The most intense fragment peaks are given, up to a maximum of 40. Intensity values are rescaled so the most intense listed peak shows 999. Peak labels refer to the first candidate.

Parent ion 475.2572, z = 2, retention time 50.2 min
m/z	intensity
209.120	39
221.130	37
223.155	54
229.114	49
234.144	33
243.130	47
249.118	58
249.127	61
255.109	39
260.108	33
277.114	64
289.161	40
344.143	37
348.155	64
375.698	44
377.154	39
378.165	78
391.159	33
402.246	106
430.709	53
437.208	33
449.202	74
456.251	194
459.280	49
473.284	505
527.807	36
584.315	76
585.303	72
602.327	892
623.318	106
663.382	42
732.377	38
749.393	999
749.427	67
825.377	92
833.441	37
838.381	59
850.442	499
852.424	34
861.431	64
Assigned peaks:
y2 +NR 289.161
y3 +I 402.246
y4 +A 473.284
y5 +E 602.327
y6 +F 749.393
y7 +T 850.442
y4-NH3 456.251
y5-H2O 584.315
y5-NH3 585.303
FEA internal 348.155
TFE internal 378.165
TFEA internal 449.202
Best match: VTFEAINR 99%
PTMs: none
Chemical formula: C42H68N12O13
Calculated monoisotopic mass: 948.5029 Da
Precursor mass error: -3.2 ppm
Organism: Schizosaccharomyces pombe
Residues the ladder does not order: N7-R8

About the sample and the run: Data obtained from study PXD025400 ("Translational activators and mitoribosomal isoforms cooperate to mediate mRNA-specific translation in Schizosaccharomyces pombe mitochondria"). Taxonomy: Schizosaccharomyces pombe 927. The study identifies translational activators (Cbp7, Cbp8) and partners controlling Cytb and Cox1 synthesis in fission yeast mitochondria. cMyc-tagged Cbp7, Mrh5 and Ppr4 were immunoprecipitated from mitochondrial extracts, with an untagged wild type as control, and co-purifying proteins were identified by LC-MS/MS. Sample conditions: material: mitochondria; extract: anti-cMyc immunoprecipitate. Proteins were proteolysed with trypsin. Measured on timsTOF Pro.